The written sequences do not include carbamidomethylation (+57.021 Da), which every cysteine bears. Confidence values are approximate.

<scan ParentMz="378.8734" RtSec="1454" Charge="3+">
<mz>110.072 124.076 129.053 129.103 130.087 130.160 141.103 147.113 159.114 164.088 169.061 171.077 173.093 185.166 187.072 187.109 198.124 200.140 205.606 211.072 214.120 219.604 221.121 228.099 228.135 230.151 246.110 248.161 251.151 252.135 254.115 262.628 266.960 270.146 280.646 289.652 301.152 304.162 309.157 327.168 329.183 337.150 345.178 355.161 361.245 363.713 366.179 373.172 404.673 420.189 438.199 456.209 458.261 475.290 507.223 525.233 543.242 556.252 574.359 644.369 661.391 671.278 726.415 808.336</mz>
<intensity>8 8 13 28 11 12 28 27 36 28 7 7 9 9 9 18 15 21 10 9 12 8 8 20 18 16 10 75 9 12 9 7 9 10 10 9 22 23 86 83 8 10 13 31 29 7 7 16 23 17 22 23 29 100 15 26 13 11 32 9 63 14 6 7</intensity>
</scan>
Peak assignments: 129.103 -> y1-18; 130.087 -> y1-17; 147.113 -> y1; 169.061 -> b2-18; 187.072 -> b2; 230.151 -> y2-18; 246.110 -> a3; 248.161 -> y2; 301.152 -> int(SVN); 329.183 -> int(NLT); 345.178 -> a4; 355.161 -> b4-18; 361.245 -> y3; 373.172 -> b4; 456.209 -> b5-18; 458.261 -> y4-17; 475.290 -> y4; 543.242 -> b6-18; 574.359 -> y5; 644.369 -> y6-17; 661.391 -> y6
Match: EGSVTSVNLTK, probability 99%
Modifications: none
Chemical formula: C47H83N13O19
Precursor error: +4.9 ppm
Intensity explained: 44%
Bonds covered: 8 of 10
Protein: Aminoacylase-1 (ACY1, Q03154)
Protein's organism: Homo sapiens
Neutral mass: 1133.598 Da

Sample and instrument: The sample derives from Homo sapiens. Proteolysis: trypsin. Method used for fragmentation: HCD.